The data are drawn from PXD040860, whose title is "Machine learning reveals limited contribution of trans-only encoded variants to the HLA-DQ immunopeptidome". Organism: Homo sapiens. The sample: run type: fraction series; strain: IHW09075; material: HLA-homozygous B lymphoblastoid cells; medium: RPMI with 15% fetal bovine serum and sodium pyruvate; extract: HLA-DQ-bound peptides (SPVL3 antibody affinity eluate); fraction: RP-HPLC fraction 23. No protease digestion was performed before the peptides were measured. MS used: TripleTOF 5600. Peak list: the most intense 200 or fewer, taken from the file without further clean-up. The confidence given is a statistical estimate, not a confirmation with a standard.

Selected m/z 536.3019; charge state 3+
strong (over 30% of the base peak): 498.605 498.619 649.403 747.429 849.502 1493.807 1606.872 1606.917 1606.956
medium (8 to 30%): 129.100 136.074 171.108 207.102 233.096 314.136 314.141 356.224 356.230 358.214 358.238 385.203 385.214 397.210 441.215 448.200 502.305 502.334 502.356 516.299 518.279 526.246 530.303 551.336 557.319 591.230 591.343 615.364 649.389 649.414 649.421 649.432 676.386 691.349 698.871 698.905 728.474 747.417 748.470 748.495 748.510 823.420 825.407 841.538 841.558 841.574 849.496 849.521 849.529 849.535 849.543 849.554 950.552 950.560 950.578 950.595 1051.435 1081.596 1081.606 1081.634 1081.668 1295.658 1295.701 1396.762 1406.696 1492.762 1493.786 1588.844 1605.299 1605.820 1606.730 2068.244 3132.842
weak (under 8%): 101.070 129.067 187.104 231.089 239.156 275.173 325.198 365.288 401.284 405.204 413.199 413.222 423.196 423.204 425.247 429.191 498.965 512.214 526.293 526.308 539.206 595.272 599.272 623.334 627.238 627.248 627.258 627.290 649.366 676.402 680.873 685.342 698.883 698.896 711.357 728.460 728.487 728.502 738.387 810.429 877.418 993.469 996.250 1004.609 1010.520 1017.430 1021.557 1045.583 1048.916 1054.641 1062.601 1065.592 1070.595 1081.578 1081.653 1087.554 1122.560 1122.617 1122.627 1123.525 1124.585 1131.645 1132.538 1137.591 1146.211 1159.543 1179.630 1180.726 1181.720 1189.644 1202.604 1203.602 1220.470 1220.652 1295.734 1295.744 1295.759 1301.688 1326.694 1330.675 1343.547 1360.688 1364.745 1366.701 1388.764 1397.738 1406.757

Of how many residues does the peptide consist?
Residues: 15.

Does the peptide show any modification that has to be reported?
No, there is none to report.

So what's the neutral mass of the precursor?
A neutral mass of 1605.884 Da follows from (m/z − 1.00728) × 3.

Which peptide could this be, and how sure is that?
#1 LPTDVMTTVFKVGAK | confident, 99%

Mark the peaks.
precursor = 1606.872 | y14 = 1493.807 | y14^3+ = 498.605 | y6 = 649.403 | y9 = 950.560 | y13 = 1396.762 | y12 = 1295.701 | y10 = 1081.606 | y1-18 = 129.100 | y14^2+ = 747.417 | y8 = 849.521 | y7 = 748.470 | precursor-18^3+ = 530.303 | y5 = 502.334 | y4-18 = 356.230 | y3 = 275.173 | y13^2+ = 698.883 | b5 = 526.293 | b10-18 = 1087.554